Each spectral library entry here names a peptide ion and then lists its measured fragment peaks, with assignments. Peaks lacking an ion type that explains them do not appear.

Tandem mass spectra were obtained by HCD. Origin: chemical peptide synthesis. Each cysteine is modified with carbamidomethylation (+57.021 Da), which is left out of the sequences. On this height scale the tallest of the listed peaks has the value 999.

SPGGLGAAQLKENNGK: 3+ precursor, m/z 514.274
(129.102, 146) "y1-H2O"
(130.086, 25) "y1-NH3"
(147.113, 60) "y1"
(157.097, 229) "a2"
(185.092, 138) "b2"
(204.134, 20) "y2"
(224.103, 23) "b3-H2O"
(228.134, 21) "internal GGL"
(242.113, 48) "b3"
(299.134, 32) "b4"
(384.223, 35) "a5"
(412.219, 55) "b5"
(485.263, 999) "y15^3"
(501.273, 39) "y9^2"
(508.272, 149) "prec-H2O^3"
(536.791, 30) "y10^2"
(561.262, 48) "y5"
(565.301, 336) "y11^2"
(611.314, 20) "b8"
(621.843, 107) "y12^2"
(650.355, 170) "y13^2"
(669.860, 26) "y14-H2O^2"
(670.356, 58) "y14-NH3^2"
(678.865, 901) "y14^2"
(689.360, 72) "y6"
(727.392, 53) "y15^2"
(802.446, 40) "y7"
(930.505, 27) "y8"
Estimated confidence: almost certain, 99%